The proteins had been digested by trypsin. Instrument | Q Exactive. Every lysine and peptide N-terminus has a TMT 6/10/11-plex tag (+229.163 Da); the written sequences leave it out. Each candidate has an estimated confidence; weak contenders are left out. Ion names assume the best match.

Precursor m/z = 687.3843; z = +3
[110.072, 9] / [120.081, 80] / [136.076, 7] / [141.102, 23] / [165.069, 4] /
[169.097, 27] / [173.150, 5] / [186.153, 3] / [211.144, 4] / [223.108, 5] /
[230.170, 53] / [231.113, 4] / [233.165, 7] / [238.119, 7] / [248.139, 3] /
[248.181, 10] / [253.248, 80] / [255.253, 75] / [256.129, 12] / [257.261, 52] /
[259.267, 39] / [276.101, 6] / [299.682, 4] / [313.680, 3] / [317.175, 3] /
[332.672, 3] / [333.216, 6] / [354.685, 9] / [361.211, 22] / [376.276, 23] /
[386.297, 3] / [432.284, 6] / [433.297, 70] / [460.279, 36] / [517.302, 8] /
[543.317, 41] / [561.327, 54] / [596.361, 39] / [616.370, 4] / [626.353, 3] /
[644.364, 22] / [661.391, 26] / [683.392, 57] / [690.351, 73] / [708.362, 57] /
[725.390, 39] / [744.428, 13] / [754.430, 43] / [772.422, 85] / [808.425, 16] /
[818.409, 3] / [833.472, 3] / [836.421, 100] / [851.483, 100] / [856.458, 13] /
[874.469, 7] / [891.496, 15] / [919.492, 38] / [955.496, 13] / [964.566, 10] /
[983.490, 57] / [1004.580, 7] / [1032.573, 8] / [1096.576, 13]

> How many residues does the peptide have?
Its length is 14 residues.

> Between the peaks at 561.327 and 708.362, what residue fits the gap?
The difference is 147.035, which corresponds to methionine (M) with oxidation, residue mass 147.035.

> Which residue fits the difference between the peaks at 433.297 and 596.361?
Peak-to-peak difference 163.064; matches tyrosine (Y), residue mass 163.063.

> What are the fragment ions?
376.276 = y1 | 433.297 = y2 | 596.361 = y3 | 683.392 = y4 | 754.430 = y5 | 851.483 = y6 | 964.566 = y7 | 361.211 = b1 | 460.279 = b2 | 561.327 = b3 | 708.362 = b4 | 836.421 = b5 | 983.490 = b6 | 1096.576 = b7 | 833.472 = y6-H2O | 543.317 = b3-H2O | 644.364 = b4-CH4SO | 690.351 = b4-H2O | 772.422 = b5-CH4SO | 818.409 = b5-H2O | 919.492 = b6-CH4SO | 1032.573 = b7-CH4SO | 333.216 = a1 | 432.284 = a2 | 808.425 = a5 | 955.496 = a6 | 141.102 = internal-PA-CO | 169.097 = internal-PA | 211.144 = internal-LP | 238.119 = internal-PAS-H2O | 256.129 = internal-PAS | 276.101 = internal-M(ox)Q | 120.081 = imm. F | 136.076 = imm. Y | 230.170 = intact tag

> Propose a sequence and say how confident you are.
MVTM(ox)QFILPASYGK
Reliability: 99%
Lower-ranked matches: none

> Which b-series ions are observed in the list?
b1, b2, b3, b4, b5, b6 and b7.

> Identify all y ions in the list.
y1, y2, y3, y4, y5, y6 and y7.

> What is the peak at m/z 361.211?
At m/z 361.211 the ion is b1, which denotes the first residue (M), charge 1+.